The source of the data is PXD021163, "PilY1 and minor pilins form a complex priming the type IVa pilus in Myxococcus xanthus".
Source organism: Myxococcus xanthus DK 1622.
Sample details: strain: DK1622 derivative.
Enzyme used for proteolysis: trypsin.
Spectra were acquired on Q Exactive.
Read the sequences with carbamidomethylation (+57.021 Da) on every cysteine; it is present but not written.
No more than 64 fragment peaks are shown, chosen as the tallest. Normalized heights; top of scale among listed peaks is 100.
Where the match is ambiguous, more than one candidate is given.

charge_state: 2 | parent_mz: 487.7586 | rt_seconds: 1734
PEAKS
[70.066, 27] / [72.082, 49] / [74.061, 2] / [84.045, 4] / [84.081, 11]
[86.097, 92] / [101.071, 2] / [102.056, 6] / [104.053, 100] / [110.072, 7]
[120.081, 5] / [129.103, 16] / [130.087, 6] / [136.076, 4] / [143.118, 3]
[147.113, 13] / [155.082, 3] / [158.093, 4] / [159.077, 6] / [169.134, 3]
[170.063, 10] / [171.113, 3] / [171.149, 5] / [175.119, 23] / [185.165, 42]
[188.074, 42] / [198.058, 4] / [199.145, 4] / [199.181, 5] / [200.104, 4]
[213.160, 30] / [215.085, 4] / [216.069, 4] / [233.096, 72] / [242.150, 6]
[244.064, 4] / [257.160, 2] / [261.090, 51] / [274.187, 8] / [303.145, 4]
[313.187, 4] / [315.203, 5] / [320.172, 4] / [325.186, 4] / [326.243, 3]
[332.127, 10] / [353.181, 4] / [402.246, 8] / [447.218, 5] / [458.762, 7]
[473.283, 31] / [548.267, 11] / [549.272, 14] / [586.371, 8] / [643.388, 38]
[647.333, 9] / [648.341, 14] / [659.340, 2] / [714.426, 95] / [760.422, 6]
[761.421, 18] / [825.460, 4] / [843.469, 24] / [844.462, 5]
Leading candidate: MEAGLAQVR
Certainty: almost certain
Not ruled out: none
Mods: none
Molecular formula: C40H71N13O13S
Error: +1.2 ppm
Intensity explained: 64%
Bonds covered: 8 of 8
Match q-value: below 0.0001
Protein: Methyl accepting chemotaxis protein (MXAN_3668, Q1D668)
Position in protein: 421-429
Taxon: Myxococcus xanthus
Measured neutral mass: 973.503 Da
Order taken from the database: none
Fragment annotation: 175.119 y(1), 274.187 y(2), 402.246 y(3), 473.283 y(4), 586.371 y(5), 643.388 y(6), 714.426 y(7), 843.469 y(8), 261.090 b(2), 332.127 b(3), 158.093 y(1)-NH3, 257.160 y(2)-NH3, 825.460 y(8)-H2O, 233.096 a(2), 143.118 GL-CO internal, 171.113 GL internal, 200.104 AQ internal, 242.150 AGL internal, 313.187 LAQ internal, 72.082 immonium V, 84.045 immonium E-H2O, 86.097 immonium L/I, 101.071 immonium Q, 102.056 immonium E, 104.053 immonium M
Likely also present: VLIVTGGGEK (2+, m/z 486.79): 147.113 y(1), 213.160 b(2), 326.243 b(3), 447.218 y(5), 548.267 y(6), 647.333 y(7), 760.422 y(8)